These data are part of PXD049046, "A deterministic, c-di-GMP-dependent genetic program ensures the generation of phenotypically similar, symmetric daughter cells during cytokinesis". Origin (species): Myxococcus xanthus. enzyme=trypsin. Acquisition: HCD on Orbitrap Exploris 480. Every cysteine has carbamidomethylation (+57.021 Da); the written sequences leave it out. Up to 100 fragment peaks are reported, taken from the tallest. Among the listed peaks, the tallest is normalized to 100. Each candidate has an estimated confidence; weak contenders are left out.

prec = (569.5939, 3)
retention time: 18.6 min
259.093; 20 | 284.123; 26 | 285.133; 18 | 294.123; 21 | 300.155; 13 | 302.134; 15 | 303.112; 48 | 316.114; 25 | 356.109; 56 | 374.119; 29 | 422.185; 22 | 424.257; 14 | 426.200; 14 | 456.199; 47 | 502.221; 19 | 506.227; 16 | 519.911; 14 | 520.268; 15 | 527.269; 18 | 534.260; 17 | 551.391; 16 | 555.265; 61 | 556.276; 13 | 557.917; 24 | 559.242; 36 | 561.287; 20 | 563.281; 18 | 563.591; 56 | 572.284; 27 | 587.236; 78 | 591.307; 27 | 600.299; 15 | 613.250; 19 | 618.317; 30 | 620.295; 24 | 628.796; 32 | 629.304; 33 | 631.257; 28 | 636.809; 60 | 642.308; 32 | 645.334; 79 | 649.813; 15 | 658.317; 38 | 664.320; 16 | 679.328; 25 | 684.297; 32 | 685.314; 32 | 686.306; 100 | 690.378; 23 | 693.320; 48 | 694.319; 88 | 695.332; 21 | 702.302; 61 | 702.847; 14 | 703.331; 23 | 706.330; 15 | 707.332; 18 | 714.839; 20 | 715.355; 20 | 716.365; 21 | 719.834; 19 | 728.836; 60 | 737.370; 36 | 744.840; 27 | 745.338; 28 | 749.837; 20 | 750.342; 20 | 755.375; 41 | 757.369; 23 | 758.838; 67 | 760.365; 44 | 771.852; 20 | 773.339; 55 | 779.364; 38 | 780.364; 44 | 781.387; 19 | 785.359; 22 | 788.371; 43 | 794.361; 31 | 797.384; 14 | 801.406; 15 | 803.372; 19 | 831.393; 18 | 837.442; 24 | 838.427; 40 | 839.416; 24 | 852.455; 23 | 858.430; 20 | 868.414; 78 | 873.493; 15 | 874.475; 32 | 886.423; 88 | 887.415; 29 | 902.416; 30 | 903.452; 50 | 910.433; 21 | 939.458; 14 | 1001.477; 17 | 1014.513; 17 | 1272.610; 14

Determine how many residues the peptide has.
15 residues in total.

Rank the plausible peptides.
MGNFHVSIKEEDEAT
P(correct): 99%

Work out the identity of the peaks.
686.306 b6 | 694.319 b12^2+ | 886.423 b8 | 868.414 b8-H2O | 587.236 b5 | 758.838 b13^2+ | 636.809 b11^2+ | 563.591 parent-H2O^3+ | 356.109 internal EED-H2O | 773.339 b7 | 303.112 b3 | 456.199 internal GNFH | 788.371 y14^2+ | 779.364 y14-H2O^2+ | 658.317 a6 | 559.242 a5 | 629.304 y11^2+ | 685.314 b12-H2O^2+ | 794.361 b14^2+ | 374.119 internal EED | 572.284 b10^2+ | 316.114 internal DEA | 620.295 y11-H2O^2+ | 785.359 b14-H2O^2+ | 294.123 b5^2+ | 858.430 a8 | 750.342 b13-H2O^2+ M+1 | 749.837 b13-H2O^2+ | 563.281 b10-H2O^2+ | 1014.513 b9 | 302.134 y3-H2O | 702.847 y12^2+ | 1272.610 b11